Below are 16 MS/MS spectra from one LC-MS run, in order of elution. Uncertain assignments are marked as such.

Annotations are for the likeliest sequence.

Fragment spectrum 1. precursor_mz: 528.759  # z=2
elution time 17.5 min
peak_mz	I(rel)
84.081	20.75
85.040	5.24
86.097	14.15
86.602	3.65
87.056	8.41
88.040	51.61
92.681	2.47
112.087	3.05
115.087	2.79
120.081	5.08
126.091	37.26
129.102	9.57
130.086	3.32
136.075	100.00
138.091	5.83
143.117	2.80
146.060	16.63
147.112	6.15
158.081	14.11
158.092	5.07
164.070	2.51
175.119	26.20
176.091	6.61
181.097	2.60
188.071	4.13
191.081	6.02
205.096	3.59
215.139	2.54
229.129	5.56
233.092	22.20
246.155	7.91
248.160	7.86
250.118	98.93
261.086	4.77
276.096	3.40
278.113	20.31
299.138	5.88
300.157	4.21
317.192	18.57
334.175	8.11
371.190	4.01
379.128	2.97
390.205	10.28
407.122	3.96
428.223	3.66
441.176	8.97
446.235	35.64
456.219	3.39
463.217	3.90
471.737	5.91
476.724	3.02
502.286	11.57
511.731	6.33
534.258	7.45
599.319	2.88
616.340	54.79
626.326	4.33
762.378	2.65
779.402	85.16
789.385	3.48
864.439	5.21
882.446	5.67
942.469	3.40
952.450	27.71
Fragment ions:
87.056 a(1)
112.087 immonium R-NH3
126.091 immonium K(ac)-NH3
136.075 immonium Y
143.117 immonium K(ac)
158.092 y(1)-NH3
175.119 y(1)
229.129 y(2)-NH3
246.155 y(2)
250.118 a(2)
261.086 b(2)-NH3
278.113 b(2)
300.157 y(5)-NH3++
317.192 y(3)
334.175 internal YK[Acetyl]
371.190 internal K[Acetyl]EA
390.205 y(6)++
428.223 y(4)-H2O
441.176 b(3)
446.235 y(4)
463.217 internal YK[Acetyl]E
471.737 y(7)++
534.258 internal YK[Acetyl]EA
599.319 y(5)-NH3
616.340 y(5)
762.378 y(6)-NH3
779.402 y(6)
942.469 y(7)
Putative peptide: NYYK[Acetyl]EAAR - 90%
Molecular formula: C47H69N13O15; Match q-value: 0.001

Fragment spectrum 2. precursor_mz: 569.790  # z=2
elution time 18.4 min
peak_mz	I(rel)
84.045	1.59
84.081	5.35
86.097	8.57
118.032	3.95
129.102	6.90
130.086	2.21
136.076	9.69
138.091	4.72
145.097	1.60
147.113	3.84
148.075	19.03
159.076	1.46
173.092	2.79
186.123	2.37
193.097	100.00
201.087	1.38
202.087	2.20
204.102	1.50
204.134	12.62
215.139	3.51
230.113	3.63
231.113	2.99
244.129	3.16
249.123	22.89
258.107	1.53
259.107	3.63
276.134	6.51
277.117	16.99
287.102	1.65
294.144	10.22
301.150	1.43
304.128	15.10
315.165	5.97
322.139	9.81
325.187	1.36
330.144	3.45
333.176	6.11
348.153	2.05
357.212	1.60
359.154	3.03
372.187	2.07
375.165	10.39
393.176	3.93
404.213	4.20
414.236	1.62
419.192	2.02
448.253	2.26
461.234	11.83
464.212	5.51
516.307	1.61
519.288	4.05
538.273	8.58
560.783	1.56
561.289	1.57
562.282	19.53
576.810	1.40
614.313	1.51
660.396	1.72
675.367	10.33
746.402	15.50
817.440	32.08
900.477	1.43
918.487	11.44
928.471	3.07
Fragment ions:
84.045 immonium E-H2O
84.081 immonium K-NH3
86.097 immonium L/I
129.102 y(1)-H2O
130.086 y(1)-NH3
136.076 immonium Y
145.097 internal TA-CO
147.113 y(1)
159.076 internal TG
173.092 internal TA
186.123 y(2)-H2O
193.097 a(1)
201.087 internal AE
204.134 y(2)
215.139 internal IT
230.113 internal TGA
244.129 internal TAA
258.107 internal GAE
294.144 a(2)
304.128 b(2)-H2O
315.165 y(3)-H2O
322.139 b(2)
333.176 y(3)
357.212 internal TAAI
359.154 internal TGAE
375.165 b(3)-H2O
393.176 b(3)
404.213 y(4)
461.234 y(5)
464.212 b(4)
560.783 precursor-H2O++
561.289 precursor-H2O++ iso1
562.282 y(6)
675.367 y(7)
746.402 y(8)
817.440 y(9)
900.477 y(10)-H2O
918.487 y(10)
Putative peptide: [Carbamidomethyl]-YTAAITGAEGK - 85%; or something unlisted - 15%
Molecular formula: C49H79N13O18; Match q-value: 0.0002

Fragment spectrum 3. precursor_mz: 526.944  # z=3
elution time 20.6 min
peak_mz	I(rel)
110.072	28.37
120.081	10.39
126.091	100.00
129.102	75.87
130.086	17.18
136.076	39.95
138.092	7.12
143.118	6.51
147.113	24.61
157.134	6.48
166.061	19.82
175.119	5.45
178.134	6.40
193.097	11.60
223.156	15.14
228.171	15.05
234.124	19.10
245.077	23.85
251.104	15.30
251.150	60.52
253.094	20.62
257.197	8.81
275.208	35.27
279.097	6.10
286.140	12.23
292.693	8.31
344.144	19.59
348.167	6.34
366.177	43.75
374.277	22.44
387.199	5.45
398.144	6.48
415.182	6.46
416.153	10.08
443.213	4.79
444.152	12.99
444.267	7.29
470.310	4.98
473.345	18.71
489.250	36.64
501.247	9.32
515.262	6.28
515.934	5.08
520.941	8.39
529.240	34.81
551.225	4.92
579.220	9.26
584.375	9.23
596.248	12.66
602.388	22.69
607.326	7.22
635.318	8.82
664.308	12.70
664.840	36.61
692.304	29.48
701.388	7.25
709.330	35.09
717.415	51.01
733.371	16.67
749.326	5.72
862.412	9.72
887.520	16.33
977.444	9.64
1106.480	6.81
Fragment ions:
110.072 immonium H
126.091 immonium K(ac)-NH3
129.102 y(1)-H2O
130.086 y(1)-NH3
136.076 immonium Y
143.118 immonium K(ac)
147.113 y(1)
223.156 a(2)
228.171 internal VK
245.077 internal DE
251.104 internal DY-CO
251.150 b(2)
253.094 internal HD
257.197 y(2)-H2O
275.208 y(2)
279.097 internal DY
286.140 internal K[Acetyl]D
292.693 y(5)-H2O++
344.144 internal DEV
348.167 b(3)-H2O
366.177 b(3)
374.277 y(3)
415.182 internal K[Acetyl]DE
416.153 internal HDY
443.213 internal DEVV
444.267 y(7)++
473.345 y(4)
489.250 y(11)+++
501.247 a(4)
520.941 precursor-H2O+++
529.240 b(4)
579.220 internal HDYY
584.375 y(5)-H2O
602.388 y(5)
607.326 y(9)++
664.308 a(5)
664.840 y(10)++
692.304 b(5)
717.415 y(6)
733.371 y(11)++
862.412 b(6)
887.520 y(7)
977.444 b(7)
1106.480 b(8)
Putative peptide: LHDYYK[Acetyl]DEVVKK - 90%
Molecular formula: C73H111N17O22; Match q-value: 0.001

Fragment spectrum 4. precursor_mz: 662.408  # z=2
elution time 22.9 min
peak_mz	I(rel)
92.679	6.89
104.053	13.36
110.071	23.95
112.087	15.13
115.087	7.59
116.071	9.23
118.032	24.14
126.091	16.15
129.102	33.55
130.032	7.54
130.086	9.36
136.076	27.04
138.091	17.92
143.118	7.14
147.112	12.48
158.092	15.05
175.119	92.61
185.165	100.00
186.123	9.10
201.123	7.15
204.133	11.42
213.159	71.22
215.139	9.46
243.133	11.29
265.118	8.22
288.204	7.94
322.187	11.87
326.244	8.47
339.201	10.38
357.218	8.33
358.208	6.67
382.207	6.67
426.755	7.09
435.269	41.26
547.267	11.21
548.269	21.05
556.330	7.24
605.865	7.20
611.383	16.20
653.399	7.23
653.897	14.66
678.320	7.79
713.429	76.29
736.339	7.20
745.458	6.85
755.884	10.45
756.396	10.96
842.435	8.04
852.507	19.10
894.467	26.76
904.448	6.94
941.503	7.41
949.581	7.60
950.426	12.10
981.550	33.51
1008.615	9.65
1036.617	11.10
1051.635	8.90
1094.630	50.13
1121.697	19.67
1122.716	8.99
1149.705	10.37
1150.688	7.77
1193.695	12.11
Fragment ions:
112.087 immonium R-NH3
126.091 immonium K(ac)-NH3
143.118 immonium K(ac)
158.092 y(1)-NH3
175.119 y(1)
185.165 a(2)
201.123 internal SI
213.159 b(2)
215.139 internal IE-CO
243.133 internal IE
288.204 y(2)
326.244 b(3)
339.201 internal PAK[Acetyl]
357.218 y(6)++
358.208 y(3)-NH3
426.755 y(7)-NH3++
435.269 y(7)++
556.330 y(9)++
605.865 y(10)++
611.383 b(5)
653.399 precursor-H2O++
653.897 precursor-NH3++
713.429 y(6)
852.507 y(7)-NH3
949.581 b(8)
981.550 y(8)-NH3
1008.615 a(9)
1036.617 b(9)
1094.630 y(9)-NH3
1121.697 a(10)
1149.705 b(10)
1193.695 y(10)-NH3
Putative peptide: IVIERPAK[Acetyl]SIR - 90%
Molecular formula: C59H106N18O16; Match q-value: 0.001

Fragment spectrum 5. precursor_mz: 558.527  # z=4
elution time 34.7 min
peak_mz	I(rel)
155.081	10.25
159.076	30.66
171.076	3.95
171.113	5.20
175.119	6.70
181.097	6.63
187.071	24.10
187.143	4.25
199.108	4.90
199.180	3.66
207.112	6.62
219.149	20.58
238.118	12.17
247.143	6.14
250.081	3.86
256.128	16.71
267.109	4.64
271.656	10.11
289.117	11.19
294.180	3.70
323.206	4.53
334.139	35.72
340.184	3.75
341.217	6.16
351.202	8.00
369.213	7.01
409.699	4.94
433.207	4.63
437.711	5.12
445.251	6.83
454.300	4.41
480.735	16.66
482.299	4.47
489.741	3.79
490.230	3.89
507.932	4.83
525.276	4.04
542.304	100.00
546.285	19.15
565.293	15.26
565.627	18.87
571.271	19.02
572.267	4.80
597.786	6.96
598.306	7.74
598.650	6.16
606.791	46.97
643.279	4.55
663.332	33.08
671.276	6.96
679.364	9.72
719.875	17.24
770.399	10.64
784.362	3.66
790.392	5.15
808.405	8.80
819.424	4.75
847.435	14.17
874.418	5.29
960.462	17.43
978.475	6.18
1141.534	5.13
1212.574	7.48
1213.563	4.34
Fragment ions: none
Putative peptide: no peptide assigned

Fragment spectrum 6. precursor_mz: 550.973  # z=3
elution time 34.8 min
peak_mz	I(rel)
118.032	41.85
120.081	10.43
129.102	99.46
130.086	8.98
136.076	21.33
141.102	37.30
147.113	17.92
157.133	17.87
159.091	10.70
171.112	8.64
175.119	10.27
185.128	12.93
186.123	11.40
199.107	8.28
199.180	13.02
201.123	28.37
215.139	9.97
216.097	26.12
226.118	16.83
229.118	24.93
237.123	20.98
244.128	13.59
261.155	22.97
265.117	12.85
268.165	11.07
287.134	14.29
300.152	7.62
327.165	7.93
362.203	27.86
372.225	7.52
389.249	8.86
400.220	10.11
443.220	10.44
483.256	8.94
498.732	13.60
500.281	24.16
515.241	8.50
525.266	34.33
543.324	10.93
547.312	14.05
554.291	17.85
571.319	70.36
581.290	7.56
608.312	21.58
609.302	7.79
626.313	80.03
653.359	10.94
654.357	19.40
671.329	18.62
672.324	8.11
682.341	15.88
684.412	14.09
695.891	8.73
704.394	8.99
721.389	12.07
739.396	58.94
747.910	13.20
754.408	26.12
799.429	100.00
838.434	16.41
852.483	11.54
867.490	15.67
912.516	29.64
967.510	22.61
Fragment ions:
129.102 y(1)-H2O
130.086 y(1)-NH3
136.076 immonium Y
147.113 y(1)
157.133 internal AL-CO
185.128 internal AL
186.123 b(1)
201.123 internal LD-CO
215.139 internal LT
216.097 internal SQ
229.118 internal LD
237.123 internal TY-CO
244.128 y(2)-NH3
261.155 y(2)
265.117 internal TY
268.165 b(2)-NH3
287.134 internal SQA
362.203 y(3)
372.225 b(3)
400.220 b(7)++
483.256 b(4)-NH3
500.281 b(4)
525.266 y(4)
543.324 a(5)
554.291 b(5)-NH3
571.319 b(5)
626.313 y(5)
721.389 y(6)-H2O
739.396 y(6)
799.429 b(7)
852.483 y(7)
912.516 b(8)
967.510 y(8)
Putative peptide: [Carbamidomethyl]-KVSQALDILTYTNK - 65%; or K[Carbamidomethyl]VSQALDILTYTNK - 10%; or something unlisted - 25%
These differ only in where the modification sits.

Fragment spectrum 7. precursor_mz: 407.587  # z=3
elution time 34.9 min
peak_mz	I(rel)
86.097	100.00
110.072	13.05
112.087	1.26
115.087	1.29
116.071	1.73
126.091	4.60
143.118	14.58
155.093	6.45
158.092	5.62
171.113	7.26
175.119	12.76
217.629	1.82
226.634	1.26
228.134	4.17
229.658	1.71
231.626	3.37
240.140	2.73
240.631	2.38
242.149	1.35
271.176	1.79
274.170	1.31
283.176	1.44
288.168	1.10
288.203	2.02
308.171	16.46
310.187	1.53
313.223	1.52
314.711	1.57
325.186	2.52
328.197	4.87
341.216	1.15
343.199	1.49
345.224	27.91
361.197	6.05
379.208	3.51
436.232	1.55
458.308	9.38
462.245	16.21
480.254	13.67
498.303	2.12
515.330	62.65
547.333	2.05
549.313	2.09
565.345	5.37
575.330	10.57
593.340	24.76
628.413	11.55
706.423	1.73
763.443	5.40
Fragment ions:
86.097 immonium L/I
110.072 immonium H
112.087 immonium R-NH3
126.091 immonium K(ac)-NH3
143.118 immonium K(ac)
158.092 y(1)-NH3
171.113 internal LG
175.119 y(1)
228.134 internal GLG
229.658 y(4)++
231.626 b(4)-H2O++
240.631 b(4)++
242.149 internal K[Acetyl]A
271.176 y(2)-NH3
288.168 b(5)-H2O++
288.203 y(2)
308.171 b(2)
314.711 y(6)++
325.186 internal K[Acetyl]AT-H2O
328.197 y(3)-NH3
341.216 internal LGLG
343.199 internal K[Acetyl]AT
345.224 y(3)
361.197 b(3)-H2O
379.208 b(3)
458.308 y(4)
462.245 b(4)-H2O
480.254 b(4)
498.303 y(5)-NH3
515.330 y(5)
565.345 a(5)
575.330 b(5)-H2O
593.340 b(5)
628.413 y(6)
706.423 b(6)
763.443 b(7)
Putative peptide: HK[Acetyl]ATLLGLGLR - 85%; or something unlisted - 15%
Molecular formula: C55H97N17O14

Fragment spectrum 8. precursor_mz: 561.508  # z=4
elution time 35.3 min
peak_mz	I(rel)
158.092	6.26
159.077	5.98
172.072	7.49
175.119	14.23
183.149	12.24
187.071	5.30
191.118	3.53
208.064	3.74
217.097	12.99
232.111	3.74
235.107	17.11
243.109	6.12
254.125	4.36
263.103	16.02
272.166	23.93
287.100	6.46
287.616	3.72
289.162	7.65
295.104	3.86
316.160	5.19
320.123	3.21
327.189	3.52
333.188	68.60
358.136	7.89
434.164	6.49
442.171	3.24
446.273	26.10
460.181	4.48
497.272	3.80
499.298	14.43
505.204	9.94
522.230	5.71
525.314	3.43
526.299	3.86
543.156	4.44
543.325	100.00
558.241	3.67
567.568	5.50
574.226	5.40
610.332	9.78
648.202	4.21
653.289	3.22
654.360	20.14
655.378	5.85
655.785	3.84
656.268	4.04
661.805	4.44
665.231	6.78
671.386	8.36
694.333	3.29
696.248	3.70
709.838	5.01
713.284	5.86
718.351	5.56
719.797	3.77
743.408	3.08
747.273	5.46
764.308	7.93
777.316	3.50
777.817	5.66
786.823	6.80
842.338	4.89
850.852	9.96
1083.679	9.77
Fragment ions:
158.092 y(1)-NH3
159.077 internal GT
172.072 internal GN
175.119 y(1)
235.107 a(2)
243.109 internal GNA
263.103 b(2)
272.166 y(5)++
287.100 internal DGN
316.160 y(3)-NH3
320.123 b(3)
327.189 y(6)-H2O++
333.188 y(3)
358.136 internal DGNA
434.164 b(4)
446.273 y(4)
505.204 b(5)
525.314 y(5)-H2O
526.299 y(5)-NH3
543.325 y(5)
648.202 b(6)-NH3
654.360 y(6)-NH3
665.231 b(6)
671.386 y(6)
747.273 b(7)-NH3
764.308 b(7)
Putative peptide: FDGNAC[Carbamidomethyl]VILNNNSEQPIGTR plus an aluminium ion in place of three protons (+23.958 Da), site not determined - 45%; or FDGNAC[Carbamidomethyl]VLLNNNSEQPIGTR with an aluminium ion in place of three protons (+23.958 Da); the site is not settled - 45%
I/L variants: identical fragment masses.

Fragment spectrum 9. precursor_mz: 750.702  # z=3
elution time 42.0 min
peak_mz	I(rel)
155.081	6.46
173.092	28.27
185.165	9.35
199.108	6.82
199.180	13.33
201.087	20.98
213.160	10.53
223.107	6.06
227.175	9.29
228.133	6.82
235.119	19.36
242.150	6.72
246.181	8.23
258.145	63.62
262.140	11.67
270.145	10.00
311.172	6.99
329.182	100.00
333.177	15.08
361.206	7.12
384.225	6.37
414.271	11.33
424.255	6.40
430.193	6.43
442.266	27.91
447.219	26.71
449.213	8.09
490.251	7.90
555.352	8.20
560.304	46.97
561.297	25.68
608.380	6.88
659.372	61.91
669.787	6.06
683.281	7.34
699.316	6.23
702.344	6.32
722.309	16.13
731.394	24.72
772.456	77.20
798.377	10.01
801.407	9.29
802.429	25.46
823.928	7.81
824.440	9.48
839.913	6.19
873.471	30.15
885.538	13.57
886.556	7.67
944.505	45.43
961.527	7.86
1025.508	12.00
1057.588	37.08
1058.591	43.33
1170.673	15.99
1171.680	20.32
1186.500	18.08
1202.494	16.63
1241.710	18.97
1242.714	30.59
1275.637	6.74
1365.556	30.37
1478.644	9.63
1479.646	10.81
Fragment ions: none
Putative peptide: no reliable match

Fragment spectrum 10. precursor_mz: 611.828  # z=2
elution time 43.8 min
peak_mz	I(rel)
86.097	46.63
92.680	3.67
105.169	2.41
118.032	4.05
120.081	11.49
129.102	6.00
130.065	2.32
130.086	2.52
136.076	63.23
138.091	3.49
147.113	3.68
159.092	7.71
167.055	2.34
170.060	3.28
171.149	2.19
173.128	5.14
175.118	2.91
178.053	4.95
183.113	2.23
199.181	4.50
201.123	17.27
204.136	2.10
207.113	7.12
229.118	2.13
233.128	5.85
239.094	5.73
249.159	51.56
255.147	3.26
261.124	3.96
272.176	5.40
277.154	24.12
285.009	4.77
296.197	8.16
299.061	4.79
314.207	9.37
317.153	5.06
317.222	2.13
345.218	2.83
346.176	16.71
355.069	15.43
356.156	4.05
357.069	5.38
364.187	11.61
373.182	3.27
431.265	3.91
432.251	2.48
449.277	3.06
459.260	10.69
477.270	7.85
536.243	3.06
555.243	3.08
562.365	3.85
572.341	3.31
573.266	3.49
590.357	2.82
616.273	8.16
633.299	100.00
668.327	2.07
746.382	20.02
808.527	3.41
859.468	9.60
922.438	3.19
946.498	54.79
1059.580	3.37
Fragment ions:
86.097 immonium L/I
136.076 immonium Y
173.128 internal LS-CO
175.118 y(1)
183.113 internal LS-H2O
201.123 internal LS
233.128 internal PY-CO
249.159 a(2)
261.124 internal PY
277.154 b(2)
296.197 internal LSL-H2O
314.207 internal LSL
317.153 y(5)++
346.176 b(3)-H2O
356.156 y(3)-NH3
364.187 b(3)
373.182 y(3)
449.277 a(4)
459.260 b(4)-H2O
477.270 b(4)
536.243 y(4)
572.341 b(5)-H2O
590.357 b(5)
616.273 y(5)-NH3
633.299 y(5)
746.382 y(6)
859.468 y(7)
946.498 y(8)
1059.580 y(9)
Putative peptide: YLSLLPYTD[Dehydrated]R - 55%; or YLSLLPYT[Dehydrated]DR - 30%
These differ only in where the modification sits.

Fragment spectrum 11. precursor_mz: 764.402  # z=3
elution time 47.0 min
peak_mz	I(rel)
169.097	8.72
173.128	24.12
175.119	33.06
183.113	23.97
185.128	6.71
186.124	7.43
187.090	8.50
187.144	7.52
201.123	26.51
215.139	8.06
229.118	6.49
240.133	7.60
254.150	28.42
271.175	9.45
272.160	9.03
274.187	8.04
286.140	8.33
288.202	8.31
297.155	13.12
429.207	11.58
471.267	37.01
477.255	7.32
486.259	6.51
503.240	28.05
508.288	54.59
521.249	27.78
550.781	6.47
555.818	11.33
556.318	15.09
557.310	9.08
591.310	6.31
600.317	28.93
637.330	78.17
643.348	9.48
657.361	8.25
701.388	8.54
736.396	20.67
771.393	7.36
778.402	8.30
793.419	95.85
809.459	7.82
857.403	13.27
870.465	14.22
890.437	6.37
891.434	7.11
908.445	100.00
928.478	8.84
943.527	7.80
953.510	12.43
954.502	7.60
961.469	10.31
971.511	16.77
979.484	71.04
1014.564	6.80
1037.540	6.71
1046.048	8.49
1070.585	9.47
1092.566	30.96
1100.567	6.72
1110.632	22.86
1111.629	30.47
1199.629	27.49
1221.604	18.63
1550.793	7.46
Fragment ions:
173.128 a(2)
175.119 y(1)
183.113 b(2)-H2O
185.128 internal LA
201.123 b(2)
229.118 internal VE
254.150 b(3)-H2O
271.175 y(2)-NH3
272.160 b(3)
286.140 internal AVD
288.202 y(2)
429.207 internal DAK[Carbamidomethyl]G
477.255 b(10)-H2O++
486.259 b(5)
508.288 y(4)
591.310 b(12)-H2O++
600.317 b(12)++
637.330 y(5)
736.396 y(6)
778.402 b(16)++
793.419 y(7)
870.465 b(9)
890.437 y(8)-H2O
891.434 y(8)-H2O iso1
908.445 y(8)
953.510 b(10)-H2O
961.469 y(9)-H2O
971.511 b(10)
979.484 y(9)
1046.048 y(20)++
1070.585 b(11)
1092.566 y(10)
1199.629 b(12)
1221.604 y(11)
Putative peptide: VTAVDAK[Carbamidomethyl]GATVELADGVEGYLR - 40%; or VTAVD[Carbamidomethyl]AKGATVELADGVEGYLR - 30%; or something unlisted - 30%
These differ only in where the modification sits.

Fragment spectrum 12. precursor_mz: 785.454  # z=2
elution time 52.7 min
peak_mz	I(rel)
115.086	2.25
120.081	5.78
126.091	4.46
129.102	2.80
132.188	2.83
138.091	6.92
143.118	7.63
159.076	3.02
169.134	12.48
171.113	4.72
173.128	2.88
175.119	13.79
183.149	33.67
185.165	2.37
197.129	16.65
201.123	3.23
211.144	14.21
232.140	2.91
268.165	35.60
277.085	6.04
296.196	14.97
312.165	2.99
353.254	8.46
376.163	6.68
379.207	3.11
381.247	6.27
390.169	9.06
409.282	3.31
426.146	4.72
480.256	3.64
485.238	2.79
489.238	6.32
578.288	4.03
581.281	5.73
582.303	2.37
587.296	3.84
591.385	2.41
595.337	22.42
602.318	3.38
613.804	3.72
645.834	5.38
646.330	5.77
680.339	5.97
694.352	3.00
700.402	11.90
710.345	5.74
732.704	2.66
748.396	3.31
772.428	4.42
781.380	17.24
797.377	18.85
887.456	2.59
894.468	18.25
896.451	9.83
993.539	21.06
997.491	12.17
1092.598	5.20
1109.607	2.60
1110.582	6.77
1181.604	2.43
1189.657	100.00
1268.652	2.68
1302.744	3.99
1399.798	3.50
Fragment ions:
143.118 a(2)
169.134 internal PV-CO
171.113 b(2)
173.128 internal TV-CO
175.119 y(1)
183.149 internal LP-CO
197.129 internal PV
201.123 internal TV
211.144 internal LP
268.165 b(3)
296.196 internal PVV
353.254 a(4)
381.247 b(4)
409.282 internal IPVV
595.337 y(10)++
680.339 y(5)
700.402 y(12)++
781.380 y(6)
894.468 y(7)
993.539 y(8)
1092.598 y(9)
1189.657 y(10)
1302.744 y(11)
1399.798 y(12)
Putative peptide: GLPIPVVITVYAD[Carbamidomethyl]R - 70%; or something unlisted - 30%

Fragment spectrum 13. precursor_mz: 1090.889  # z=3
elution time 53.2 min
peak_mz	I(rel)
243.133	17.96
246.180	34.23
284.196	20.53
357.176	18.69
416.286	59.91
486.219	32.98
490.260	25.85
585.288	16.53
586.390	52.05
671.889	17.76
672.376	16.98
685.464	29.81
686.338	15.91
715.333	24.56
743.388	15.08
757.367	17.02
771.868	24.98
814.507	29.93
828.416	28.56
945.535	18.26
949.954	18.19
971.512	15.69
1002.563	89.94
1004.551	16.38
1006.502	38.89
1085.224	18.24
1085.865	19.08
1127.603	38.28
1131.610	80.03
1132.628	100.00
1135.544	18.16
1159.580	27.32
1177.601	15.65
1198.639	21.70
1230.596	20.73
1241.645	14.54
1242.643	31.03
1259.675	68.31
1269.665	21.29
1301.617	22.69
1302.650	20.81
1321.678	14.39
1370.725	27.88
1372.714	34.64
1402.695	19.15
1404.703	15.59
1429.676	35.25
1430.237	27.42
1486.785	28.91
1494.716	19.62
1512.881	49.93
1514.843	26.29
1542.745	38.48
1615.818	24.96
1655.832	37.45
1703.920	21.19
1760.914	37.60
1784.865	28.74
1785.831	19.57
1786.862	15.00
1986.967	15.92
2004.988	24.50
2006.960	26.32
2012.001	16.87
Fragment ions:
243.133 internal IE
246.180 y(2)
284.196 b(3)
357.176 internal DQL
416.286 y(4)
586.390 y(5)
685.464 y(6)
715.333 b(13)++
771.868 b(14)++
814.507 y(7)
828.416 b(15)++
945.535 y(8)
949.954 b(17)++
1002.563 y(9)
1006.502 b(18)++
1085.224 precursor-NH3+++
1131.610 y(10)
1241.645 y(11)-H2O
1242.643 y(11)-NH3
1259.675 y(11)
1301.617 b(12)
1321.678 y(23)++
1429.676 b(13)
1486.785 y(13)
1542.745 b(14)
1615.818 y(14)
1655.832 b(15)
1784.865 b(16)
2012.001 b(18)
Putative peptide: AVIESENSAERDQLLENLQEGMEVK[Acetyl]GIVK - 90%
Molecular formula: C138H232N38O51S; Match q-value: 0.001

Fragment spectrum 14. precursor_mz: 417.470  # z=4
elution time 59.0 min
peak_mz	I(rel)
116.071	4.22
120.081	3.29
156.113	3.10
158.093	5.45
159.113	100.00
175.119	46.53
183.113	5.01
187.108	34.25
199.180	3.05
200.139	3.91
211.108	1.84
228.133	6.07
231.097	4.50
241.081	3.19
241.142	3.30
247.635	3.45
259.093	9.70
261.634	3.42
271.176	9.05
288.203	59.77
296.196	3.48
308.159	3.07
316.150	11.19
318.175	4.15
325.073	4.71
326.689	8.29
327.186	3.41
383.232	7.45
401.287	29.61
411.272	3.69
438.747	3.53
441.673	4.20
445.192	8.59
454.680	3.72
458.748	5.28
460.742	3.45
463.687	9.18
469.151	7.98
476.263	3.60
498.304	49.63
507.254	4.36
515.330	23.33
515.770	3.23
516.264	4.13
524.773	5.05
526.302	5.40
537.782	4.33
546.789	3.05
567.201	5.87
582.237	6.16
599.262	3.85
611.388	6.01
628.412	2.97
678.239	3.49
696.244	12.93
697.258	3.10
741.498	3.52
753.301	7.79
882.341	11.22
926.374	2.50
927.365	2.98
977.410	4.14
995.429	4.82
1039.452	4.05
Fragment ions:
158.093 y(1)-NH3
159.113 a(2)
175.119 y(1)
187.108 b(2)
200.139 internal LN-CO
228.133 internal LN
231.097 internal TE
271.176 y(2)-NH3
288.203 y(2)
316.150 b(3)
401.287 y(3)
469.151 b(4)
498.304 y(4)-NH3
515.330 y(4)
582.237 b(5)
611.388 y(5)-NH3
628.412 y(5)
741.498 y(6)
926.374 b(8)
1039.452 b(9)
Putative peptide: SVEELNTELLNLLR plus an aluminium ion in place of three protons (+23.958 Da), site not determined - 90%

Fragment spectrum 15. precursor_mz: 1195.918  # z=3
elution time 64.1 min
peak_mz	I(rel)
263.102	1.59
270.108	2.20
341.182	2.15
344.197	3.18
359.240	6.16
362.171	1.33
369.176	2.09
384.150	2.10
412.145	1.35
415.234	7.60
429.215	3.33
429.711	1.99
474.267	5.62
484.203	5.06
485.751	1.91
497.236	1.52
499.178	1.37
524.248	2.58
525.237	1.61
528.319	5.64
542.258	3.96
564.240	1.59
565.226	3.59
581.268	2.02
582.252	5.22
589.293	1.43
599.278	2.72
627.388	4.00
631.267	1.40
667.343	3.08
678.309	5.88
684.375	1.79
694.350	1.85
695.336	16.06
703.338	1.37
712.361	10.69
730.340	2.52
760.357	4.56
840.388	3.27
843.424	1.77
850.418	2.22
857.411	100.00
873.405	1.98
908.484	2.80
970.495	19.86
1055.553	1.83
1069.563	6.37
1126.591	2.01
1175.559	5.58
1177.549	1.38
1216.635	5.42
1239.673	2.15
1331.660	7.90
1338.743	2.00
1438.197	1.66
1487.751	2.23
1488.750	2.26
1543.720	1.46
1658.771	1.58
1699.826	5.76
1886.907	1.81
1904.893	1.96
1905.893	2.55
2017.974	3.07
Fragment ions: none
Putative peptide: no peptide assigned

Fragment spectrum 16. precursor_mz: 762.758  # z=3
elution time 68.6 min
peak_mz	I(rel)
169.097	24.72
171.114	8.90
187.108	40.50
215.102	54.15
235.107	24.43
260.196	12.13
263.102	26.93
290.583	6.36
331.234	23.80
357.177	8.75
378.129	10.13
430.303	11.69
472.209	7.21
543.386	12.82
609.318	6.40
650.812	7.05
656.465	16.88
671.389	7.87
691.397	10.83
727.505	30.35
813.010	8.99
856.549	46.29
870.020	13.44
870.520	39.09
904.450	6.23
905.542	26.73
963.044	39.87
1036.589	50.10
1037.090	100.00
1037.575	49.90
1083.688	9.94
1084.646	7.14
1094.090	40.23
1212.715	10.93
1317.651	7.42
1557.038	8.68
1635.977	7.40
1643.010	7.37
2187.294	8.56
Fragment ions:
171.114 internal VA
187.108 a(2)
215.102 b(2)
235.107 internal DF-CO
260.196 y(2)
263.102 internal DF
331.234 y(3)
357.177 internal ENL
378.129 internal DFD
430.303 y(4)
543.386 y(5)
650.812 b(11)-NH3++
656.465 y(6)
727.505 y(7)
856.549 y(8)
870.020 y(15)++
904.450 b(8)
905.542 y(16)++
963.044 y(17)++
1036.589 y(18)++
1037.090 y(18)++ iso1
1083.688 y(10)
1094.090 y(19)++
1212.715 y(11)
1317.651 b(11)
Putative peptide: VDFDADKLK[Acetyl]ENLEALLVALK - 45%; or VDFDADK[Acetyl]LKENLEALLVALK - 40%
These differ only in where the modification sits.

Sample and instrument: The sample: method: data-dependent acquisition. For digestion, trypsin was used. Precursors were fragmented using HCD.